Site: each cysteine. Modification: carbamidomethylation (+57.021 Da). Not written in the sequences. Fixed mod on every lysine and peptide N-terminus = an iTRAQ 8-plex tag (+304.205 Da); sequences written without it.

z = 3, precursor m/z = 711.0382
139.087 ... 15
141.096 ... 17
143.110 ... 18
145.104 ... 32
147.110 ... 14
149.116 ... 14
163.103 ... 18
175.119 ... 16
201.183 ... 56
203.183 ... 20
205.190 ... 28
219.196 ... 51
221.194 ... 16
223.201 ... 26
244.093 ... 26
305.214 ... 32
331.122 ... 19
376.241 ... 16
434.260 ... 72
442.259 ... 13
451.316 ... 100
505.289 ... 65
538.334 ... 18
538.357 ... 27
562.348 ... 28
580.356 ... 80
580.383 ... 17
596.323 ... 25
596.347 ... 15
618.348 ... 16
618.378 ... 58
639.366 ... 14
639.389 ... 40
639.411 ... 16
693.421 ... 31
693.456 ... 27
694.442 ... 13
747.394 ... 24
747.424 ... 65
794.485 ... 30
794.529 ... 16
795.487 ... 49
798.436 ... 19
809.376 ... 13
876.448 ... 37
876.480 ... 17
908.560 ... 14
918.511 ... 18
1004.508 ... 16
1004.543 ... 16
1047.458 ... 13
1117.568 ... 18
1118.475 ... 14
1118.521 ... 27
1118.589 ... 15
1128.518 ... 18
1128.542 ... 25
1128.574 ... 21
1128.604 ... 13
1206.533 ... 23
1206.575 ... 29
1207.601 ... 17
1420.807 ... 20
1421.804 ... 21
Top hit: EALEEQSDMTLEK (firm, 99%)
PTMs: only the fixed ones | Molecular formula: C76[13C]14H151N21[15N]2O33S | Share of listed intensity explained: 38% | Source protein: Nuclear autoantigenic sperm protein (NASP, A0ABI8A0V1) | Position in protein: 278-290 | Neutral mass: 2130.093 Da | Residues whose order the peaks leave open: S7-D8
Matched peaks: 305.214 [intact tag] | 331.122 [int(QSD)] | 434.260 [b1] | 451.316 [y1] | 505.289 [b2] | 562.348 [y2-H2O] | 580.356 [y2] | 618.378 [b3] | 693.456 [y3] | 747.424 [b4] | 794.485 [y4] | 876.448 [b5] | 1004.508 [b6] | 1206.575 [b8]

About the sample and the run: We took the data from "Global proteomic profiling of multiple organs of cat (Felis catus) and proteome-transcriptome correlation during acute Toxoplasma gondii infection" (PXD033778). Taxon: Felis catus. The sample: time: 7 days post-infection. Digest: trypsin. These spectra were measured on TripleTOF 5600.